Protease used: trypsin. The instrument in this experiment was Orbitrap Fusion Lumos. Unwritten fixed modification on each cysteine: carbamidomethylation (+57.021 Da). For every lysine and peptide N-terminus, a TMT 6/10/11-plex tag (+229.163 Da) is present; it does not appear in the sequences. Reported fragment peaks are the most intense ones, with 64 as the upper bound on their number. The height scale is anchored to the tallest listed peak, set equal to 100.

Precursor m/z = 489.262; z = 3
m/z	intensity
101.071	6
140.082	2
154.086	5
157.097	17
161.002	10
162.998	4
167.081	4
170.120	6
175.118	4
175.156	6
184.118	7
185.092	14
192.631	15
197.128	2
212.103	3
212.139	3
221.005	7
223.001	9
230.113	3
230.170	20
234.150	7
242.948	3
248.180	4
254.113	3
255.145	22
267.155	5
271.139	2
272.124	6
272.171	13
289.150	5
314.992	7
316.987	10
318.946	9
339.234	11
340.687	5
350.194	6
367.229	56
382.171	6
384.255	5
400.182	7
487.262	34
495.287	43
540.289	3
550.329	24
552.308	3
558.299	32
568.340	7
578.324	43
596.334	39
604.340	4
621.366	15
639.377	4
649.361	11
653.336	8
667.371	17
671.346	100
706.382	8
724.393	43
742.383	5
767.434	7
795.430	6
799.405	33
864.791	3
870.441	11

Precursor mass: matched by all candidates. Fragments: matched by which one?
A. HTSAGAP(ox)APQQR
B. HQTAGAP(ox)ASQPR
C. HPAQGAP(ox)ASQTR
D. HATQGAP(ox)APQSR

B. Count the b and y ions that match: 3 for A, 15 for B, 3 for C and 11 for D.

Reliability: 90%
Annotation: 175.118 [y1+], 272.171 [y2+], 487.262 [y4+], 558.299 [y5+], 671.346 [y6+], 742.383 [y7+], 799.405 [y8+], 870.441 [y9+], 367.229 [b1+], 184.118 [b1++], 495.287 [b2+], 596.334 [b3+], 667.371 [b4+], 724.393 [b5+], 795.430 [b6+], 255.145 [y2-NH3+], 540.289 [y5-H2O+], 271.139 [y5-NH3++], 653.336 [y6-H2O+], 578.324 [b3-H2O+], 649.361 [b4-H2O+], 706.382 [b5-H2O+], 339.234 [a1+], 568.340 [a3+], 639.377 [a4+], 767.434 [a6+], 157.097 [AP(ox)-CO internal], 185.092 [AP(ox) internal], 212.103 [QT-H2O internal], 230.113 [QT internal], 254.113 [P(ox)AS-H2O internal], 272.124 [P(ox)AS internal], 400.182 [P(ox)ASQ internal], 101.071 [immonium Q], 230.170 [intact tag]